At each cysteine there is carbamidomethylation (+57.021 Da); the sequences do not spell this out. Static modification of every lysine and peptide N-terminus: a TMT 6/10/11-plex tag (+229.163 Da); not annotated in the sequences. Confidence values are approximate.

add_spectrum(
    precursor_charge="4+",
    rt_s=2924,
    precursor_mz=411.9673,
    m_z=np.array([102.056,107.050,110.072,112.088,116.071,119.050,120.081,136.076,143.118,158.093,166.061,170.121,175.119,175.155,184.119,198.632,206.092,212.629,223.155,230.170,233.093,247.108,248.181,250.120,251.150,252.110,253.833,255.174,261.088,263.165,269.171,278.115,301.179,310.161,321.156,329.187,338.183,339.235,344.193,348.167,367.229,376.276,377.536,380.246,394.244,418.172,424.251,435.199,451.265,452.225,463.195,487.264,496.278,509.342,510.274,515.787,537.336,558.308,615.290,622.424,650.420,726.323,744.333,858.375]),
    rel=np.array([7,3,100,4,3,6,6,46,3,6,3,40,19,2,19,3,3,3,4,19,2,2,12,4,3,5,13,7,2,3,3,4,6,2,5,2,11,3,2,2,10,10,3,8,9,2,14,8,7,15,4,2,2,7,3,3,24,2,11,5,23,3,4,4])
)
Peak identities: {"y1 +R": 175.119, "y2 +Y": 338.183, "y3 +N": 452.225, "y4 +Y": 615.290, "y5 +E": 744.333, "y6 +N": 858.375, "b1 +H": 367.229, "b1²⁺": 184.119, "b2 +G": 424.251, "b2²⁺": 212.629, "b3 +L": 537.336, "b3²⁺": 269.171, "b4 +L": 650.420, "b5²⁺ +H": 394.244, "b5³⁺": 263.165, "b6²⁺ +N": 451.265, "b6³⁺": 301.179, "b7²⁺ +E": 515.787, "b7³⁺": 344.193, "y1-NH3": 158.093, "y2-NH3": 321.156, "y3-NH3": 435.199, "y5-H2O": 726.323, "a1": 339.235, "a3": 509.342, "a4": 622.424, "internal LH-CO": 223.155, "internal YN-CO": 250.120, "internal LH": 251.150, "internal HN": 252.110, "internal YN": 278.115, "E immonium": 102.056, "H immonium": 110.072, "R-NH3 immonium": 112.088, "Y immonium": 136.076, "cleaved tag": 230.170}
Best match: HGLLHNEYNYR (very strong)
Modifications: only the fixed ones; Explained intensity: 74%; Cleavages seen: 10 of 10; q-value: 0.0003; Protein's organism: Felis catus; Observed mass: 1643.840 Da; Residues whose order the peaks leave open: none

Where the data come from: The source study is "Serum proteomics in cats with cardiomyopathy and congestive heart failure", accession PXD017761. Taxon: Felis catus. Conditions of this sample: material: serum. Protease for the digest: trypsin. Which instrument? Q Exactive.